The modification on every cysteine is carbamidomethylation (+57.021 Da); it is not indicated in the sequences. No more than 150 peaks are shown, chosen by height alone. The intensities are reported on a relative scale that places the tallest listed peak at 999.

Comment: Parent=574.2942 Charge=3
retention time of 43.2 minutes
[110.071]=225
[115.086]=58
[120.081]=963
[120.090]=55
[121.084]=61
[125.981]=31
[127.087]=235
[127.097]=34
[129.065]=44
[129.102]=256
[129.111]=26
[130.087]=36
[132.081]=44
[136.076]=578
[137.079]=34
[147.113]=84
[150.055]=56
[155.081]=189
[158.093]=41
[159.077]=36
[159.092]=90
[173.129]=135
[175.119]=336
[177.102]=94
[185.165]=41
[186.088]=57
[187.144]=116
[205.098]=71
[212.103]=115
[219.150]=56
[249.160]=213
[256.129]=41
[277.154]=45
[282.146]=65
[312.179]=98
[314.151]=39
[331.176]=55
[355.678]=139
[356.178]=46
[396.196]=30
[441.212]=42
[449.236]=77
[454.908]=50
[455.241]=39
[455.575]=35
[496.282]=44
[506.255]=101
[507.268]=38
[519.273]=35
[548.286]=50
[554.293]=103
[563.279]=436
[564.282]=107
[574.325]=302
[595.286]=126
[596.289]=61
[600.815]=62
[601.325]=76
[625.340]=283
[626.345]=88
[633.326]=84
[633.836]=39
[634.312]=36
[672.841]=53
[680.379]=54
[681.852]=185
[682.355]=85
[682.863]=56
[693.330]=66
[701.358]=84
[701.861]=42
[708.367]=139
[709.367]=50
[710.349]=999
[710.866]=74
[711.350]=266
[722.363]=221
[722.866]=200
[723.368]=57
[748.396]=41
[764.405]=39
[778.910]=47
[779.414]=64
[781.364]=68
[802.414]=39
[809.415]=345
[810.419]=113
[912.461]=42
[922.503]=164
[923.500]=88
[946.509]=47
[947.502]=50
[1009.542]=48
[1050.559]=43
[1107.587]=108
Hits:
1) FGPGPGTGQLVFGGHHR, 0.99
Elemental formula: C78H113N25O20; Monoisotopic mass: 1719.8594 Da; Matched intensity: 58%; Taxon: Homo sapiens; Neutral mass: 1719.861 Da; Residues whose order the peaks leave open: F1-G2, P3-G4, G6-T7
Labelled peaks:
y1	175.119
y2	312.179
y3	449.236
y4	506.255
y5	563.279
y5^2+	282.146
y6	710.349
y6^2+	355.678
y7	809.415
y8	922.503
y9	1050.559
y10	1107.587
y10^2+	554.293
y12^2+	633.326
y13^2+	681.852
b2	205.098
b10	912.461
y1-17	158.093
y6-17	693.330
y13-18^2+	672.841
y14-18^2+	701.358
b9-18	781.364
a2	177.102
internal GP-28	127.087
internal GP	155.081
internal GT	159.077
internal GQ	186.088
internal GPG	212.103
internal PGT	256.129
internal PGTGQ	441.212
H immonium	110.071
F immonium	120.081
F immonium iso1	121.084
y6^2+ iso1	356.178
y5 iso1	564.282
y13^2+ iso1	682.355
y14-18^2+ iso1	701.861
y6 iso1	711.350
y7 iso1	810.419
y8 iso1	923.500

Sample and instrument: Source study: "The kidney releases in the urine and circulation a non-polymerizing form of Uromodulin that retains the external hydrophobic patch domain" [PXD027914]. The biological source of the sample is Homo sapiens. Sample conditions: material: urine; method: Orbitrap Exploris 480, FAIMS 3 compensation voltages, 180 min gradient. Proteolysis: trypsin. Fragmented by HCD.